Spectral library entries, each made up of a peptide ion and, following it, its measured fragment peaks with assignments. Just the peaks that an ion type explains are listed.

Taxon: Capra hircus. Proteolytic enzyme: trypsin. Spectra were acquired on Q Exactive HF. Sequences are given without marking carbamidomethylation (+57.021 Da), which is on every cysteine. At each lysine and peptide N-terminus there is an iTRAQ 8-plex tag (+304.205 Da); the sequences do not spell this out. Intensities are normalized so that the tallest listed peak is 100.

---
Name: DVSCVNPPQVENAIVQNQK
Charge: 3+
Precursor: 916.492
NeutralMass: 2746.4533
x: [101.0713,133.0436,226.1195,228.1339,305.2103,323.1718,325.1870,420.2360,451.3162,491.3096,519.3083,551.2838,579.3745,588.3221,606.3361,639.3110,665.3254,693.4181,738.3677,766.3645,804.4498,821.4697,837.4388,865.4354,884.9928,903.5076,920.5483,961.4563,962.4620,979.4775,1033.6176,1218.6964]
relInt: [8.93,4.22,12.54,4.75,5.66,22.94,4.69,41.38,22.91,4.72,18.36,17.40,7.48,5.41,13.79,6.39,10.81,14.61,11.05,32.10,13.92,16.06,11.38,26.32,6.24,4.45,19.92,4.39,5.20,100.00,6.10,4.82]
label: ["immonium Q","immonium C(cam)","internal-PQ","internal-QV","whole tag","internal-PPQ","internal-PQV","b1","y1","a2","b2","internal-PPQVE","y2","b3-H2O","b3","internal-PQVENA","internal-PPQVEN","y3","a4","b4","y4-NH3","y4","a5","b5","y13++","y5-NH3","y5","b6-H2O","b6-NH3","b6","y6","y8"]
Chance of being right: 99%

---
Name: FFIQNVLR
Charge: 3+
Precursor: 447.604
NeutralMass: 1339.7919
x: [101.0714,158.0929,175.1196,288.2039,305.2110,387.2739,424.2840,452.2779,484.2850,501.3156,571.3500,599.3393,612.3442,629.3799,742.4716]
relInt: [17.36,10.84,45.70,8.74,16.57,12.26,14.92,100.00,16.03,31.08,22.62,21.24,25.45,48.02,10.85]
label: ["immonium Q","y1-NH3","y1","y2","whole tag","y3","a1","b1","y4-NH3","y4","a2","b2","y5-NH3","y5","y6"]
Chance of being right: 99%

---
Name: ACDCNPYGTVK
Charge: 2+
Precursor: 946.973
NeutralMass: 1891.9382
x: [305.2098,318.1445,348.2513,376.2446,451.3152,508.2782,536.2789,550.3857,651.3074,708.4517,897.3810,925.3738,968.5651,1022.4274,1325.5548]
relInt: [18.08,9.15,7.72,71.65,54.83,15.00,25.74,14.33,58.52,16.13,20.37,100.00,25.34,9.28,17.61]
label: ["whole tag","internal-PYG","a1","b1","y1","a2","b2","y2","b3","y4","a5","b5","y6","b6","b9-H2O"]
Chance of being right: 99%

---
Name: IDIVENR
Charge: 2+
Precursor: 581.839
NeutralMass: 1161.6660
x: [102.0552,112.0869,158.0926,175.1192,201.1239,229.1186,272.1357,289.1623,305.2095,342.2042,390.2958,401.1776,418.2070,418.2932,517.2720,533.3201,613.3302,618.4058,630.3570,646.4055,728.3639,745.3718,988.5458]
relInt: [5.53,19.42,13.29,60.20,11.26,20.14,38.30,92.37,15.36,12.44,8.26,9.86,16.96,29.00,28.43,79.09,5.63,4.76,100.00,28.60,10.46,41.75,4.70]
label: ["immonium E","immonium R-NH3","y1-NH3","y1","internal-DI-CO","internal-DI","y2-NH3","y2","whole tag","internal-IVE","a1","y3-NH3","y3","b1","y4","b2","y5-NH3","a3","y5","b3","y6-NH3","y6","b6"]
Chance of being right: 99%